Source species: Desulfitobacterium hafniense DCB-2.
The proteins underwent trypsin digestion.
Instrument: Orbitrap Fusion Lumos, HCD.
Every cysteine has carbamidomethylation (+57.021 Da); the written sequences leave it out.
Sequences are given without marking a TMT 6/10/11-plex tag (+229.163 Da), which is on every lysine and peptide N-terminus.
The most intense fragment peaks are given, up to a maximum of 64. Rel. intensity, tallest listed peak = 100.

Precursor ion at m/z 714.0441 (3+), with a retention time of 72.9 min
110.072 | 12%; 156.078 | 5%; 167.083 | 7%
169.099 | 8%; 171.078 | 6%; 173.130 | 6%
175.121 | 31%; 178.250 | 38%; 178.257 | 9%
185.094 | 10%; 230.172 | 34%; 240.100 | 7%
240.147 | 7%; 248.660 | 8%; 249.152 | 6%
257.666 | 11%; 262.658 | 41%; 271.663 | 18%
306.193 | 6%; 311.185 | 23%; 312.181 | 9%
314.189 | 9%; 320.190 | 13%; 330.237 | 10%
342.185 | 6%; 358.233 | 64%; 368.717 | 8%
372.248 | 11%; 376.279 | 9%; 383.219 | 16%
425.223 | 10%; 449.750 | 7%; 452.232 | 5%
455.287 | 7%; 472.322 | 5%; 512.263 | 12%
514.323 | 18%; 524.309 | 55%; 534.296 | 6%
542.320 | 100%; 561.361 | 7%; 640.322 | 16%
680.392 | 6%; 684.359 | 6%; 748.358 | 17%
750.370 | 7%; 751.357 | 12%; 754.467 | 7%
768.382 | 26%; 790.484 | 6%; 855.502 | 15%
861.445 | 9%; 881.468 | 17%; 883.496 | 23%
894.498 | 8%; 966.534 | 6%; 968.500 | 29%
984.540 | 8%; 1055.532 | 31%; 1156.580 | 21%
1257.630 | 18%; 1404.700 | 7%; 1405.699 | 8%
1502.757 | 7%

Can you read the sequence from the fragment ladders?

The 3+ precursor ion, m/z 714.0441, has neutral mass 2139.110 Da.

Take water plus a proton (19.018) as the start and read the y series from the C-terminus:
y1 175.121: +156.103 = R
y2 312.181: +137.060 = H
y3 383.219: +71.038 = A
y4 512.263: +129.044 = E
y5 640.322: +128.059 = Q
y6 768.382: +128.060 = Q
y7 881.468: +113.086 = L/I
y8 968.500: +87.032 = S
y9 1055.532: +87.032 = S
y10 1156.580: +101.048 = T
y11 1257.630: +101.050 = T
y12 1404.700: +147.070 = F
Delta mass, final y ion to intact peptide (MH+): 735.42 = a gap of unknown composition

Reading from the N-terminal end, the b series starts at a proton (1.007):
b1 358.233: +357.226 = Q with the terminal +229.16
b2 455.287: +97.054 = P
b3 542.320: +87.033 = S
b? 883.496: +341.176 = a gap of unknown composition
b? 984.540: +101.044 = T

Between the cleavages of b 542.320 and y 1404.700, by the precursor mass: 194.11 = a mass that would fit P + P

What the steps support is QPS[gap 194.11]FTTSSLQQEAHR; they leave the rest open. L is written for L/I.

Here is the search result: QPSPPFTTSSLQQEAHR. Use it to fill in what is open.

PP weighs 194.106, for the gap of 194.11.
Peptide mass: 2139.091 Da (calculated).

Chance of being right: 99%
Ion assignments: 542.320 b3; 358.233 b1; 524.309 b3-H2O; 230.172 whole tag; 1055.532 y9; 175.121 y1; 968.500 y8; 768.382 y6; 883.496 b6; 1156.580 y10; 1257.630 y11; 514.323 a3; 881.468 y7; 640.322 y5; 383.219 y3; 855.502 a6; 110.072 imm H; 751.357 y6-NH3; 512.263 y4; 330.237 a1; 185.094 internal-PS; 312.181 y2; 984.540 b7; 1405.699 y12 isotope; 750.370 y6-H2O; 455.287 b2; 1404.700 y12; 167.083 internal-PS-H2O; 342.185 internal-PPF; 966.534 b7-H2O